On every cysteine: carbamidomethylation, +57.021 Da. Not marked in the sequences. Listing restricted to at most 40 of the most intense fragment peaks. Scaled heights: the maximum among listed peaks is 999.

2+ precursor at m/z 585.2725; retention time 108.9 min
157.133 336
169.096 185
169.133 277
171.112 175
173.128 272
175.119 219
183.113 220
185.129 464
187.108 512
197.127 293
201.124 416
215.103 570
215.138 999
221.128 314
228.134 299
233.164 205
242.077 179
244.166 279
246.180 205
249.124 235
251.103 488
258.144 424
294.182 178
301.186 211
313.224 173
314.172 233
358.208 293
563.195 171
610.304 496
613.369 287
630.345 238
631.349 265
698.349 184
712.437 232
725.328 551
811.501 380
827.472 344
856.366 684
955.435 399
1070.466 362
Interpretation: VDVMDMGQFK 99%
Modifications: none | Monoisotopic mass: 1168.5257 Da | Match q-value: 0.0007 | Protein's organism: Aquifex aeolicus | Observed mass: 1168.530 Da | Order not shown by the fragments: M6-Q8, F9-K10
Peak annotations:
187.108 a2
215.103 b2
294.182 y2
314.172 b3
610.304 y5
725.328 y6
856.366 y7
955.435 y8
1070.466 y9

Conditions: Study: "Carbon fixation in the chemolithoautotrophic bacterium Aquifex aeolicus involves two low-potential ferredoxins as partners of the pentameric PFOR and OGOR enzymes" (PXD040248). Source organism: Aquifex aeolicus. Experimental condition: strain: VF5; material: cells; medium: SME mineral medium with thiosulfate under H2/CO2; time: late exponential phase; extract: total protein extract (5% SDS), S-Trap digestion. Protein digestion was performed with trypsin. Setup: Q Exactive, HCD.